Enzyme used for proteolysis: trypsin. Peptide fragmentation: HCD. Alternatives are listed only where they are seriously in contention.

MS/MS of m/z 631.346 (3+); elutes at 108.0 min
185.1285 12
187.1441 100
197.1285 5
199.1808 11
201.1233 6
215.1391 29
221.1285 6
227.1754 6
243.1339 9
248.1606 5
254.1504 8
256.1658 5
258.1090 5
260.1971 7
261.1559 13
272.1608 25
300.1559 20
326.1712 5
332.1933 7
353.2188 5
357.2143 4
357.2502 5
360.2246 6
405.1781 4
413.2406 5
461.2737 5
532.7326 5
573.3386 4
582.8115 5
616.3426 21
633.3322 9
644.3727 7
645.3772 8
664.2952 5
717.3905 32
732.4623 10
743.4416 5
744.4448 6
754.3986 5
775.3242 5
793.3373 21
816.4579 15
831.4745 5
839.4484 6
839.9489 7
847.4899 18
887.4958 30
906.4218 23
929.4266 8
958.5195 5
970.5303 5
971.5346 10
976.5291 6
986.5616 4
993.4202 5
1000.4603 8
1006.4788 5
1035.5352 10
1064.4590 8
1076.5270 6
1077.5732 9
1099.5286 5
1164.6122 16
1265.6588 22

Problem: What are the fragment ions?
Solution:
* 260.1971 = y2
* 732.4623 = y7
* 847.4899 = y8
* 976.5291 = y9
* 1077.5732 = y10
* 1164.6122 = y11
* 582.8115 = y11++
* 1265.6588 = y12
* 633.3322 = y12++
* 754.3986 = y14++
* 839.4484 = y16++
* 215.1391 = b2
* 272.1608 = b3
* 958.5195 = y9-H2O
* 197.1285 = b2-H2O
* 254.1504 = b3-H2O
* 187.1441 = a2
* 243.1339 = internal-IE
* 300.1559 = internal-GIE
* 413.2406 = internal-IGIE
* 839.9489 = y16++ isotope

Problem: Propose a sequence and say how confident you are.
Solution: TIGIEITSTEN(+0.98)GKTSVLK
How sure: very high

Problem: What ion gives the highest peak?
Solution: The annotation at m/z 187.1441 is a2, which stands for the first 2 residues (TI), charge 1+, minus CO.

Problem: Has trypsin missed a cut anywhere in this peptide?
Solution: Yes: after K13 (1 in all).

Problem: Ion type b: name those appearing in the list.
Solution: b2 and b3.